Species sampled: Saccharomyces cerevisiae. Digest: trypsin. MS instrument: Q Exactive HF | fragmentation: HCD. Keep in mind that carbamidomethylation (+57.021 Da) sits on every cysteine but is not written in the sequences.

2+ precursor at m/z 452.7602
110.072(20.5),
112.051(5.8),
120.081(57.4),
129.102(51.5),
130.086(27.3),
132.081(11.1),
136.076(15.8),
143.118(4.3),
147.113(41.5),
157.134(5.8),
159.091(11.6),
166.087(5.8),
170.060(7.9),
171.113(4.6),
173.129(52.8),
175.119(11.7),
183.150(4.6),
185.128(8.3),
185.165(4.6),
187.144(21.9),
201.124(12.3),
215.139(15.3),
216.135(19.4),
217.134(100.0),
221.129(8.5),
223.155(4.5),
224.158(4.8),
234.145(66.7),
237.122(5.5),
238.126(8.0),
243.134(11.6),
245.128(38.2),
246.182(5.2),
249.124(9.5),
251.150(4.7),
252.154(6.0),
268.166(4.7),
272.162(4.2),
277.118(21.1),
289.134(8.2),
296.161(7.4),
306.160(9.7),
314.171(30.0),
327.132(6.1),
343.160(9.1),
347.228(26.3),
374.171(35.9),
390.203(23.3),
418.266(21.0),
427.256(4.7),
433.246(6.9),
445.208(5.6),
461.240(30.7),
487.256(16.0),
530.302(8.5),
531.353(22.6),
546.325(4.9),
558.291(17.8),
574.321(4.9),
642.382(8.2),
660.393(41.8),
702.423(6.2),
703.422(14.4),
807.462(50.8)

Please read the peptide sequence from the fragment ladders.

Converting the precursor at m/z 452.7602 (2+) to neutral mass gives 903.506 Da.

We read the y series from the C-terminus, starting from water plus a proton (19.018):
y1 147.113: +128.095 = K
y2 234.145: +87.032 = S
y3 347.228: +113.083 = L/I
y4 418.266: +71.038 = A
y5 531.353: +113.087 = L/I
y6 660.393: +129.040 = E
y7 807.462: +147.069 = F
Spacing between the final y ion and MH+: 97.05 = P

b ladder as read from the N-terminus, with a proton (1.007) as the base:
b2 245.128: +244.121 = a gap that could be F + P, or L/I + M
b3 374.171: +129.043 = E
b4 487.256: +113.085 = L/I
b5 558.291: +71.035 = A
End of the b ladder to MH+ - H2O: 328.21 = an unread stretch

The peptide assignment is PFELAISK, for which the calculated mass is 903.507 Da. Telling L from I takes more than these masses.

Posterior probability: 0.99
Peak identities:
- 120.08: immonium F
- 129.10: y(1)-H2O
- 130.09: y(1)-NH3
- 147.11: y(1)
- 157.13: internal LA-CO
- 185.13: internal LA
- 201.12: y(4)-NH3(2+)
- 215.14: internal EL-CO
- 216.14: y(2)-H2O
- 217.13: a(2)
- 234.15: y(2)
- 243.13: internal EL
- 245.13: b(2)
- 249.12: internal FE-CO
- 272.16: internal AIS
- 277.12: internal FE
- 296.16: internal ELA-H2O
- 314.17: internal ELA
- 347.23: y(3)
- 374.17: b(3)
- 390.20: internal FEL
- 418.27: y(4)
- 427.26: internal ELAI
- 461.24: internal FELA
- 487.26: b(4)
- 531.35: y(5)
- 558.29: b(5)
- 642.38: y(6)-H2O
- 660.39: y(6)
- 807.46: y(7)